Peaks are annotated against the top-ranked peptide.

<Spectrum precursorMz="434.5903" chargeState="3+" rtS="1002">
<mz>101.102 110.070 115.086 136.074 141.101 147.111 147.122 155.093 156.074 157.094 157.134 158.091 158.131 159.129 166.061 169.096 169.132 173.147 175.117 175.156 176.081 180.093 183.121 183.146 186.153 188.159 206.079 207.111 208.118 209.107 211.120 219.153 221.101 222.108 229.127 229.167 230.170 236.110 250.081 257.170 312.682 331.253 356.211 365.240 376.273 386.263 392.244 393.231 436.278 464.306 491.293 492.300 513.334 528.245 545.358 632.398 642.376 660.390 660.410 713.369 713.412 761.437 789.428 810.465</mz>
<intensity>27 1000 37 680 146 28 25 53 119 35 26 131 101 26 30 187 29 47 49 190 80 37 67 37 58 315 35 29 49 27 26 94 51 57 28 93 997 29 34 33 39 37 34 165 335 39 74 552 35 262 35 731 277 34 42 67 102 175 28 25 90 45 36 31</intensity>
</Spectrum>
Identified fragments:
376.273  y1 +K[TMT6plex]
513.334  y2 +H
257.170  y2 2+
642.376  y3 +E
713.412  y4 +A
810.465  y5 +P
393.231  b1 +[TMT6plex]-Y
492.300  b2 +V
660.390  b4 +PA
789.428  b5 +E
312.682  y3-H2O 2+
365.240  a1
464.306  a2
632.398  a4
761.437  a5
141.101  int(PA-CO)
169.096  int(PA)
110.070  immonium H
136.074  immonium Y
230.170  whole tag
Plausible peptides:
  [TMT6plex]-YVPAEHK[TMT6plex] 0.99
PTMs: a TMT 6/10/11-plex tag on the N-terminus and a TMT 6/10/11-plex tag on K7; Chemical formula: C55[13C]8H98N12[15N]2O15; Share of listed intensity explained: 71%; Measured neutral mass: 1300.749 Da; Order taken from the database: none

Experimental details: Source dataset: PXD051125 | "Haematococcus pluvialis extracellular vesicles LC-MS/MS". EVs isolated from culture medium; proteins extracted with an exosome protein kit, reduced with DTT, alkylated with iodoacetamide, trypsin digested, C18 desalted, TMT labelled, HPLC fractionated, LC-MS/MS, MaxQuant. Conditions of this sample: organism: Haematococcus pluvialis; material: extracellular vesicles from culture medium; treatment: high light (350 µmol/m2/s) and sodium acetate (45 mM) stress; extract: exosome protein extraction kit, tryptic peptides; method: TMT labelling, HPLC fractionation, LC-MS/MS. Enzymatic digestion was performed using trypsin.